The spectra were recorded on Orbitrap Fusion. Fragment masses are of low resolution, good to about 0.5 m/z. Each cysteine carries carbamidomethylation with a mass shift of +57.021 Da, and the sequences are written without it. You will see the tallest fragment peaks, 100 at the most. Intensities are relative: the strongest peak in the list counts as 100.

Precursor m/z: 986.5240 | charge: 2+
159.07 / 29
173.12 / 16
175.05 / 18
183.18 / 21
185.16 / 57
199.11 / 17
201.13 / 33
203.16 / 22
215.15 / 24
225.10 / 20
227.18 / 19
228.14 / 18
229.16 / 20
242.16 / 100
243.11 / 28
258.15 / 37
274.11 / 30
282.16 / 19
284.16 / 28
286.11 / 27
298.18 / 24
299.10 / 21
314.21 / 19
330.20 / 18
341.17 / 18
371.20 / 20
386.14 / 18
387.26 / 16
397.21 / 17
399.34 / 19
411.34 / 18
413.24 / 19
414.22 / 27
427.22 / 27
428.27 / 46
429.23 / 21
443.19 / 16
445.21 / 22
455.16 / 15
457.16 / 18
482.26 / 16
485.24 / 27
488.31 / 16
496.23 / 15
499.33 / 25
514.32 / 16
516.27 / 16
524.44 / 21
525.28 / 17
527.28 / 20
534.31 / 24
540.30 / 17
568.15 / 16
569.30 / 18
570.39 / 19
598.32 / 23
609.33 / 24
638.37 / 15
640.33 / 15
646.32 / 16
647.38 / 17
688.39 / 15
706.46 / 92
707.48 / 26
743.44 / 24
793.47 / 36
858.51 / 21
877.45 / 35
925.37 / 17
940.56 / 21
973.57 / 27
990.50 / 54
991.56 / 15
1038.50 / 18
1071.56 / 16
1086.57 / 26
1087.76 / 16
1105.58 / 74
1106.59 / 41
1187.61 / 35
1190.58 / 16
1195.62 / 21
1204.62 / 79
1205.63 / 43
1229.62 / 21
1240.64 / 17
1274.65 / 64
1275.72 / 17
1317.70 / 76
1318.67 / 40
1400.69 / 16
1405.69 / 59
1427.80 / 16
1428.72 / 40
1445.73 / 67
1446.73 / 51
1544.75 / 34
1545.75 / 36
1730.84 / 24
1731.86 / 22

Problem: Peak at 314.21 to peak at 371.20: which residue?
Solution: The spacing of 56.99 matches glycine (G), whose residue mass is 57.02.

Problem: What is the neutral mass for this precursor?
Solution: The calculation (m/z − 1.00728) × 2 returns 1971.033 Da.

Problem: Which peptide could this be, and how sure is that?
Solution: LQWVQLVDLTEIYGER(+10.01) (prob. 99%)

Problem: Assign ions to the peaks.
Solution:
m/z 159.07: immonium W
m/z 185.16: y1+
m/z 225.10: b2-NH3+
m/z 242.16: b2+
m/z 314.21: y2+
m/z 371.20: y3+
m/z 428.27: b3+
m/z 499.33: a4+
m/z 516.27: y4-H2O+
m/z 527.28: b4+
m/z 534.31: y4+
m/z 638.37: b5-NH3+
m/z 647.38: y5+
m/z 877.45: y7+
m/z 990.50: y8+
m/z 991.56: y8+ iso1
m/z 1105.58: y9+
m/z 1106.59: y9+ iso1
m/z 1187.61: y10-NH3+
m/z 1204.62: y10+
m/z 1205.63: y10+ iso1
m/z 1317.70: y11+
m/z 1318.67: y11+ iso1
m/z 1427.80: y12-H2O+
m/z 1428.72: y12-NH3+
m/z 1445.73: y12+
m/z 1446.73: y12+ iso1
m/z 1544.75: y13+
m/z 1545.75: y13+ iso1
m/z 1730.84: y14+
m/z 1731.86: y14+ iso1

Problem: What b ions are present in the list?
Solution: b2, b3 and b4.

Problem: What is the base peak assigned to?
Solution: m/z 242.16: b2+, the first 2 residues (LQ), charge 1+.

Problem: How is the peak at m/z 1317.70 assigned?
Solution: The ion at m/z 1317.70 is y11+, corresponding to the last 11 residues (LVDLTEIYGER), charge 1+.

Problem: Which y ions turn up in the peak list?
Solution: y1, y2, y3, y4, y5, y7, y8, y9, y10, y11, y12, y13 and y14.